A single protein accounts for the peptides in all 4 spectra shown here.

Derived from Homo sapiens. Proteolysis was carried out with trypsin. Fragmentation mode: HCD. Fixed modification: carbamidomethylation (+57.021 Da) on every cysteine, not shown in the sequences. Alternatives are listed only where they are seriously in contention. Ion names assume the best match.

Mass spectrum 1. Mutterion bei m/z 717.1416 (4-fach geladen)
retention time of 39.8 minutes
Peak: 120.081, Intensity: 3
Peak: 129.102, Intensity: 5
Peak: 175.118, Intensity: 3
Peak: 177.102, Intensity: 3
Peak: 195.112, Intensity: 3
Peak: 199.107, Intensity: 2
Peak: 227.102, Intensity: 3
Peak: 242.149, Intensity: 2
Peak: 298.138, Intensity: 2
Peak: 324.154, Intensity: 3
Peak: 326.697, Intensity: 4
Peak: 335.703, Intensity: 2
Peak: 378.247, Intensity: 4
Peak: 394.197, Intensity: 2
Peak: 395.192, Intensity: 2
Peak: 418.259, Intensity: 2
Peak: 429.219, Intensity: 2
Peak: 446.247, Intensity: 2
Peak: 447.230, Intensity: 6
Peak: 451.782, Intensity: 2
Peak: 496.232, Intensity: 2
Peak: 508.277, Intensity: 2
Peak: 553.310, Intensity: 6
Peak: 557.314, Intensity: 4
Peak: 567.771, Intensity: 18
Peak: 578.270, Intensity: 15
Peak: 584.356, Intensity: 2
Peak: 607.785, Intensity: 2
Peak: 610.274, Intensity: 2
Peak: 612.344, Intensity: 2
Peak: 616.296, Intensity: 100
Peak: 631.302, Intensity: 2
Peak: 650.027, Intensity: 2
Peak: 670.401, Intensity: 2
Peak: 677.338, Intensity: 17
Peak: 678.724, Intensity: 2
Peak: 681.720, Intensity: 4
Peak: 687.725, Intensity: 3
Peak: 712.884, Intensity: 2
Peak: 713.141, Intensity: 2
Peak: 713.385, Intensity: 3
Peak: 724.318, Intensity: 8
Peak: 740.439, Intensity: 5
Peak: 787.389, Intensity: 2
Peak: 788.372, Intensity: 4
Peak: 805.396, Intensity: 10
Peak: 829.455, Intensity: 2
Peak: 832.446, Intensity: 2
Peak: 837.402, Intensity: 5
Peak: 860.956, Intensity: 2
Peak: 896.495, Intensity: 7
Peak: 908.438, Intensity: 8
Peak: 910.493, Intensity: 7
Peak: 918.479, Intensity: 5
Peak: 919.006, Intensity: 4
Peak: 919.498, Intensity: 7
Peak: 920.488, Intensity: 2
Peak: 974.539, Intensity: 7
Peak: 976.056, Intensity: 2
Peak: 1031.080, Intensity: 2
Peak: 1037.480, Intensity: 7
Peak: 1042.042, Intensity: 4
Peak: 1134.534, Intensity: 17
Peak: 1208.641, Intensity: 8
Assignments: 175.118 -> y1 +R, 447.230 -> y4 +ANS, 578.270 -> y5 +M, 677.338 -> y6 +V, 805.396 -> y7 +Q, 918.479 -> y8 +L, 829.455 -> y15²⁺, 553.310 -> y15³⁺, 1042.042 -> y18²⁺ +FYD, 429.219 -> b5, 557.314 -> b6 +K, 670.401 -> b7 +L, 335.703 -> b7²⁺, 1208.641 -> b11, 832.446 -> b15²⁺, 860.956 -> b16²⁺ +G, 910.493 -> b17²⁺ +V, 974.539 -> b18²⁺ +K, 650.027 -> b18³⁺, 1031.080 -> b19²⁺ +L, 687.725 -> b19³⁺, 787.389 -> y7-H2O, 788.372 -> y7-NH3, 394.197 -> y7-H2O²⁺, 326.697 -> b7-H2O²⁺, 712.884 -> parent-NH3⁴⁺, 120.081 -> imm. F, 713.141 -> parent-NH3⁴⁺ isotope, 713.385 -> parent-NH3⁴⁺ 2nd isotope
Assignment: RASGGKLIFYDLRGEGVKLQVMANSR, probability 0.99

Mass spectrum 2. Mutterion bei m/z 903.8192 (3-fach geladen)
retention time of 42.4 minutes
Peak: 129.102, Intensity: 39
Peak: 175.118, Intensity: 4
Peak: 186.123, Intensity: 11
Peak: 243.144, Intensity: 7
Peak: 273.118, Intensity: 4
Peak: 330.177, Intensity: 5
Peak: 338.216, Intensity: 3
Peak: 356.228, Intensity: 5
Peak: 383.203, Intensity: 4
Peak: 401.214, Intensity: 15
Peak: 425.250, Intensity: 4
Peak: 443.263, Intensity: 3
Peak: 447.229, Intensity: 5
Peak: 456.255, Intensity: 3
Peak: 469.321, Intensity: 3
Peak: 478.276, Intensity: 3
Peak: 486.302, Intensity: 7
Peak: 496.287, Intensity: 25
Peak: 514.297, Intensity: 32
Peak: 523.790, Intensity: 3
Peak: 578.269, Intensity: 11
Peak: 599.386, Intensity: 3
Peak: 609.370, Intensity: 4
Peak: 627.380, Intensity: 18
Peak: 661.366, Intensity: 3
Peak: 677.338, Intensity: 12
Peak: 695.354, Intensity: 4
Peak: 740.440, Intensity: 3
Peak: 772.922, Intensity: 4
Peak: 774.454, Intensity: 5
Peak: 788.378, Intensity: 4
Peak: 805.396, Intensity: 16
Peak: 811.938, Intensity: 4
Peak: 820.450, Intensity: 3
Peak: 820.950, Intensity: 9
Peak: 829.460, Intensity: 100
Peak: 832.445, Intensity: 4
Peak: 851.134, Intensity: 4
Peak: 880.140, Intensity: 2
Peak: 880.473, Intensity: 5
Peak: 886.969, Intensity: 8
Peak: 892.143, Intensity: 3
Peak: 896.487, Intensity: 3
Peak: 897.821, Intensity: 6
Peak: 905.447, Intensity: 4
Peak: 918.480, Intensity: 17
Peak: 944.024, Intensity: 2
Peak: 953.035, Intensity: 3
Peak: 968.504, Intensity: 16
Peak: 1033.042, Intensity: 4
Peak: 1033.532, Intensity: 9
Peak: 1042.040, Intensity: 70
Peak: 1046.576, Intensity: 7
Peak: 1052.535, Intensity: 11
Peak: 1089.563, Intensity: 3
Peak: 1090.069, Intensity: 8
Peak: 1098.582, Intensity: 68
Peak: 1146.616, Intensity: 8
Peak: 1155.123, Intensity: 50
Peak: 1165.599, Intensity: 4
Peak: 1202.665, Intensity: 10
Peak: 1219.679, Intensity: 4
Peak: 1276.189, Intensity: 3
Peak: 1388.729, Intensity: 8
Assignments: 175.118 -> y1 +R, 447.229 -> y4 +ANS, 578.269 -> y5 +M, 677.338 -> y6 +V, 805.396 -> y7 +Q, 918.480 -> y8 +L, 1046.576 -> y9 +K, 523.790 -> y9²⁺, 1202.665 -> y11 +GV, 1388.729 -> y13 +GE, 772.922 -> y14²⁺ +R, 829.460 -> y15²⁺ +L, 886.969 -> y16²⁺ +D, 968.504 -> y17²⁺ +Y, 1042.040 -> y18²⁺ +F, 1098.582 -> y19²⁺ +I, 1155.123 -> y20²⁺ +L, 1276.189 -> y23²⁺ +GGK, 851.134 -> y23³⁺, 880.140 -> y24³⁺ +S, 273.118 -> b4, 401.214 -> b5 +K, 514.297 -> b6 +L, 627.380 -> b7 +I, 774.454 -> b8 +F, 1052.535 -> b10 +YD, 661.366 -> b12²⁺ +LR, 832.445 -> b16²⁺, 896.487 -> b17²⁺ +K, 953.035 -> b18²⁺ +L, 820.450 -> y15-H2O²⁺, 820.950 -> y15-NH3²⁺, 1033.042 -> y18-H2O²⁺, 1033.532 -> y18-NH3²⁺, 1090.069 -> y19-NH3²⁺, 1146.616 -> y20-NH3²⁺, 383.203 -> b5-H2O, 496.287 -> b6-H2O, 609.370 -> b7-H2O, 944.024 -> b18-H2O²⁺, 486.302 -> a6, 599.386 -> a7, 897.821 -> parent-H2O³⁺, 186.123 -> int. GK, 243.144 -> int. GGK, 330.177 -> int. SGGK, 356.228 -> int. GGKL, 456.255 -> int. LRGE, 880.473 -> y24³⁺ isotope
Assignment: ASGGKLIFYDLRGEGVKLQVMANSR, probability 0.99

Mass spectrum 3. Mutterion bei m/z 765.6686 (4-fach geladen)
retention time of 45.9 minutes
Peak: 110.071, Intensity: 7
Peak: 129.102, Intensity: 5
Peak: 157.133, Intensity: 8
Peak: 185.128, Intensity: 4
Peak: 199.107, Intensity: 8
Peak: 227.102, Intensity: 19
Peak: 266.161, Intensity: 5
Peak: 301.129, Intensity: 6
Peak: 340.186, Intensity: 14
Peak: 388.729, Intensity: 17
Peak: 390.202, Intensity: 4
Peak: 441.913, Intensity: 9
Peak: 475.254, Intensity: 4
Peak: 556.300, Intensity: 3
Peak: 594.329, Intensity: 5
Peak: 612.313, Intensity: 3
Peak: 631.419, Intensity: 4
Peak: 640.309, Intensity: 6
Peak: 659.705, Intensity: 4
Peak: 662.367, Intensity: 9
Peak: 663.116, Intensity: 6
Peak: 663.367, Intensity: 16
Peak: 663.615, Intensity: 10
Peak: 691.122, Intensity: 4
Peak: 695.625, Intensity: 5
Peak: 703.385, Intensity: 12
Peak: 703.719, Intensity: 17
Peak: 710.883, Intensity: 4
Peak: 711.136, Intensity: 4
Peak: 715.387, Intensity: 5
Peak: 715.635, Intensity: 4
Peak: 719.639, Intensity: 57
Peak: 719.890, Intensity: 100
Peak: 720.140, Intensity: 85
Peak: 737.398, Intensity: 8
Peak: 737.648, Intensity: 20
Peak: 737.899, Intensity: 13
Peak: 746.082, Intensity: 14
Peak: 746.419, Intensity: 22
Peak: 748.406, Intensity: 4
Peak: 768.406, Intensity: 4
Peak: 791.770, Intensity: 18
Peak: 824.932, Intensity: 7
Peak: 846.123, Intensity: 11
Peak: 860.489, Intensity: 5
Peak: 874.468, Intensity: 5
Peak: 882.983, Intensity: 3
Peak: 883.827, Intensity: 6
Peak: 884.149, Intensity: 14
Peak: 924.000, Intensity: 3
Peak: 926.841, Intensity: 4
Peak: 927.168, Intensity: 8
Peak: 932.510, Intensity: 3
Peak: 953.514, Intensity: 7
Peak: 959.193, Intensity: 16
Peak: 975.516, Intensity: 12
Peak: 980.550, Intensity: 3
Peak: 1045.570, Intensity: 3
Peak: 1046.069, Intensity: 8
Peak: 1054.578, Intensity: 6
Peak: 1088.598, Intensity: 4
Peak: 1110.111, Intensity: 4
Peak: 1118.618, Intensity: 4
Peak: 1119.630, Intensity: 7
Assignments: 663.367 -> y5, 388.729 -> y6²⁺ +I, 662.367 -> y10²⁺, 441.913 -> y10³⁺, 882.983 -> y15²⁺, 932.510 -> y16²⁺ +V, 659.705 -> y17³⁺ +L, 1054.578 -> y18²⁺ +M, 703.385 -> y18³⁺, 1118.618 -> y19²⁺ +K, 746.082 -> y19³⁺, 791.770 -> y20³⁺ +H, 846.123 -> y21³⁺ +Y, 883.827 -> y22³⁺ +L, 926.841 -> y23³⁺ +E, 959.193 -> y24³⁺ +P, 719.639 -> y24⁴⁺, 737.398 -> y25⁴⁺ +A, 185.128 -> b2 +IA, 824.932 -> y14-NH3²⁺, 874.468 -> y15-NH3²⁺, 924.000 -> y16-NH3²⁺, 980.550 -> y17-NH3²⁺, 1045.570 -> y18-H2O²⁺, 1046.069 -> y18-NH3²⁺, 1110.111 -> y19-NH3²⁺, 157.133 -> a2, 199.107 -> int. PE-CO, 227.102 -> int. PE, 266.161 -> int. HK, 301.129 -> int. YH, 340.186 -> int. PEL, 640.309 -> int. PELYH, 768.406 -> int. PELYHK, 110.071 -> imm. H, 703.719 -> y18³⁺ isotope, 719.890 -> y24⁴⁺ isotope, 720.140 -> y24⁴⁺ 2nd isotope, 737.648 -> y25⁴⁺ isotope, 737.899 -> y25⁴⁺ 2nd isotope, 746.419 -> y19³⁺ isotope, 927.168 -> y23³⁺ isotope
Assignment: IAPELYHKMLVVGGIDRVYEIGRQFR, probability 0.99

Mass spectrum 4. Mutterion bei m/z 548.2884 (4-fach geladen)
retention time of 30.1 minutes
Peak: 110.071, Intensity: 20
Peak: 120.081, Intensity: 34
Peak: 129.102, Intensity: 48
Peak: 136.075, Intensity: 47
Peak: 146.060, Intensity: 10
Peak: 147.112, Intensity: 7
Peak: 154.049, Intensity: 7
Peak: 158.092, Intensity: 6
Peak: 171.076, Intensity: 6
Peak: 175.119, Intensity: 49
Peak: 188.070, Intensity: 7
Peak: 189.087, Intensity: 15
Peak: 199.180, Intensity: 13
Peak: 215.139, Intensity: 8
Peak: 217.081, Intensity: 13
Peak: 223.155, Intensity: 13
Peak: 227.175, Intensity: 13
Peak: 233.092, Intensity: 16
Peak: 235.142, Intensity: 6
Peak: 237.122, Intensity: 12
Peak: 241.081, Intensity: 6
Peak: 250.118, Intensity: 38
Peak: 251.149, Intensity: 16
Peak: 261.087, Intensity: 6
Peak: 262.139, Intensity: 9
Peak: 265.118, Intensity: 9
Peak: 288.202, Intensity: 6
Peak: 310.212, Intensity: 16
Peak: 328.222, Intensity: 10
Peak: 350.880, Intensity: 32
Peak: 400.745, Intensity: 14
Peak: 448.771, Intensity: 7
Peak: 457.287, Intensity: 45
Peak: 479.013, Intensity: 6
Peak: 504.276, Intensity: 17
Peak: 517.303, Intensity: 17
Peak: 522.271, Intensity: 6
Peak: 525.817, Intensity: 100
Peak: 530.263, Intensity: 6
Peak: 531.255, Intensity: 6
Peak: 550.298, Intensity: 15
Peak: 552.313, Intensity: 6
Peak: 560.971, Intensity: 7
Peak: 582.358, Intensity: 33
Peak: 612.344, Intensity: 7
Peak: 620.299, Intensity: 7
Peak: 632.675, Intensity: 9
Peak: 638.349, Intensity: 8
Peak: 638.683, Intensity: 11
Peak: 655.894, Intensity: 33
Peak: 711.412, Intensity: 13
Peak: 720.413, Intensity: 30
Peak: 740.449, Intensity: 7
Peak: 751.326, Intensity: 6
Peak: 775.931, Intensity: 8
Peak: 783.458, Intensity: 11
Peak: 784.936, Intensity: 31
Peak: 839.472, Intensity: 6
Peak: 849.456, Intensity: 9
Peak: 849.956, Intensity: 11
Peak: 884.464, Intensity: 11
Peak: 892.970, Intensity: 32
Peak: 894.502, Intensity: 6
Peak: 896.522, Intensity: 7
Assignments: 175.119 -> y1 +R, 400.745 -> y6²⁺, 457.287 -> y7²⁺ +I, 525.817 -> y8²⁺ +H, 350.880 -> y8³⁺, 582.358 -> y9²⁺ +I, 655.894 -> y10²⁺ +F, 720.413 -> y11²⁺ +E, 784.936 -> y12²⁺ +E, 849.456 -> y13²⁺ +E, 892.970 -> y14²⁺ +S, 638.349 -> y15³⁺ +K, 479.013 -> y15⁴⁺, 751.326 -> b6, 158.092 -> y1-NH3, 783.458 -> y6-NH3, 448.771 -> y7-NH3²⁺, 517.303 -> y8-NH3²⁺, 711.412 -> y11-H2O²⁺, 775.931 -> y12-H2O²⁺, 884.464 -> y14-NH3²⁺, 261.087 -> b2-NH3, 250.118 -> a2, 189.087 -> int. SE-CO, 217.081 -> int. SE, 223.155 -> int. IH-CO, 251.149 -> int. IH, 110.071 -> imm. H, 120.081 -> imm. F, 136.075 -> imm. Y, 638.683 -> y15³⁺ isotope, 849.956 -> y13²⁺ isotope
Assignment: NYKSEEEFIHINNKLRR, probability 0.99

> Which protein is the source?
Lysine--tRNA ligase (KARS1, Q15046).

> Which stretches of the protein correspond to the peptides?
RASGGKLIFYDLRGEGVKLQVMANSR (136-161), ASGGKLIFYDLRGEGVKLQVMANSR (137-161), NYKSEEEFIHINNKLRR (162-178), IAPELYHKMLVVGGIDRVYEIGRQFR (298-323).

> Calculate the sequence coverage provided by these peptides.
They account for 69 of the protein's 597 residues (12%).